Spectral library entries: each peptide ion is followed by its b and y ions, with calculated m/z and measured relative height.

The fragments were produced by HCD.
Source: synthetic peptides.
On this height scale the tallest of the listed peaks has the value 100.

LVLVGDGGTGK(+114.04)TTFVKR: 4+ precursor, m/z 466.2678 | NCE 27
175.119	3	y1
213.160	31	b2
303.214	3	y2
326.244	3	b3
384.556	2	y9^3
402.282	2	y3
422.570	1	y11^3
460.913	1	y12^3
479.920	3	y13^3
497.296	2	y7^2
512.943	4	y14^3
525.806	8	y8^2
549.351	3	y4
550.637	2	y15^3
576.330	5	y9^2
604.841	5	y10^2
633.352	19	y11^2
650.398	3	y5
690.865	10	y12^2
719.376	100	y13^2
751.446	5	y6
768.910	22	y14^2
825.452	2	y15^2
1050.605	2	y8

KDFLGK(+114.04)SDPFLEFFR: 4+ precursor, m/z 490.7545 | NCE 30
175.119	13	y1
235.132	4	y3^2
244.129	8	b2
322.187	17	y2
356.195	3	y5^2
368.189	1	b9^3
391.198	7	b3
469.256	57	y3
478.255	2	y7^2
503.254	14	b8^2
504.282	15	b4
551.780	18	b9^2
561.303	3	b5
598.298	100	y4
611.305	11	y14^3
625.314	33	b10^2
681.856	4	b11^2
711.382	43	y5
803.441	4	b6
858.451	2	y6
890.473	3	b7
1005.500	13	b8

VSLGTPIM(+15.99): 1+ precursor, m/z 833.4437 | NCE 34
166.053	23	y1
187.108	1	b2
279.137	11	y2
376.190	100	y3
458.261	2	b5
477.238	6	y4
647.343	2	y6

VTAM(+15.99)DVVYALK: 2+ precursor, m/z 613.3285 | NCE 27
147.113	13	y1
201.123	46	b2
260.197	10	y2
272.160	4	b3
331.234	14	y3
419.196	7	b4
477.752	30	y8^2
494.297	25	y4
513.270	69	y9^2
534.223	9	b5
563.794	59	y10^2
593.366	28	y5
633.291	8	b6
692.434	16	y6
732.360	5	b7
807.461	60	y7
895.423	3	b8
954.496	50	y8
966.460	4	b9
1025.534	100	y9
1079.544	2	b10
1126.581	24	y10

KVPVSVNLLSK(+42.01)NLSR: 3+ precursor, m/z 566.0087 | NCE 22
175.119	4	y1
228.171	10	b2
262.151	13	y2
305.700	1	b6^2
330.195	3	y5^2
362.721	13	b7^2
373.711	19	y6^2
375.235	5	y3
419.263	40	b8^2
424.292	4	b4
430.253	16	y7^2
475.805	14	b9^2
486.795	5	y8^2
489.278	20	y4
511.324	5	b5
519.321	6	b10^2
543.817	5	y9^2
593.351	2	y10^2
604.374	4	b11^2
610.392	7	b6
659.383	20	y5
661.396	6	b12^2
717.938	11	b13^2
724.435	35	b7
734.928	26	y13^2
746.416	100	y6
761.454	2	b14^2
784.462	2	y14^2
837.519	47	b8
859.500	29	y7
950.603	9	b9
972.584	4	y8
1037.635	2	b10
1086.627	2	y9

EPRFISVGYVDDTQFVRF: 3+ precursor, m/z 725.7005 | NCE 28
166.086	10	y1
322.187	48	y2
348.695	1	y5^2
383.204	2	b3
399.219	4	y6^2
415.232	1	b7^2
421.256	20	y3
443.743	12	b8^2
525.274	17	b9^2
530.272	1	b4
563.780	5	y9^2
568.324	39	y4
574.809	4	b10^2
643.356	11	b5
645.312	1	y10^2
689.836	2	b12^2
696.383	26	y5
723.357	1	y12^2
730.388	11	b6
740.359	5	b13^2
797.430	26	y6
804.389	3	b14^2
829.457	18	b7
877.923	4	b15^2
886.478	55	b8
912.457	30	y7
927.457	1	b16^2
1005.508	5	b17^2
1027.484	100	y8
1049.542	54	b9
1126.553	28	y9
1148.610	7	b10
1263.637	4	b11
1289.616	3	y10
1346.638	7	y11
1378.664	2	b12
1479.711	1	b13

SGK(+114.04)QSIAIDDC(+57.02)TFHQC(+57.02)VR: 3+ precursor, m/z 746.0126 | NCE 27
175.119	6	y1
350.171	3	y5^2
387.199	53	b3
434.218	7	y3
474.229	2	y7^2
515.257	18	b4
554.245	10	y8^2
562.277	11	y4
602.289	7	b5
611.758	17	y9^2
669.272	16	y10^2
699.336	14	y5
715.373	10	b6
725.814	22	y11^2
761.332	83	y12^2
786.410	7	b7
817.874	39	y13^2
846.404	5	y6
861.390	100	y14^2
899.495	4	b8
925.420	70	y15^2
947.452	4	y7
1014.521	3	b9
1222.509	4	y9
1337.536	10	y10
1450.620	3	y11

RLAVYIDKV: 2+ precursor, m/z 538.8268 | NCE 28
118.086	3	y1
246.181	25	y2
341.230	1	b3
361.208	12	y3
440.298	17	b4
474.292	2	y4
480.287	4	b8^2
603.361	37	b5
637.356	3	y5
716.445	58	b6
831.472	100	b7
959.567	7	b8

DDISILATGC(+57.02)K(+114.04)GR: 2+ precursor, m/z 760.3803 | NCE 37
175.119	13	y1
231.061	23	b2
232.140	5	y2
344.145	23	b3
431.177	26	b4
474.278	4	y3
544.261	4	b5
634.309	4	y4
691.330	35	y5
792.378	53	y6
863.415	100	y7
976.499	95	y8
1089.583	21	y9
1176.615	31	y10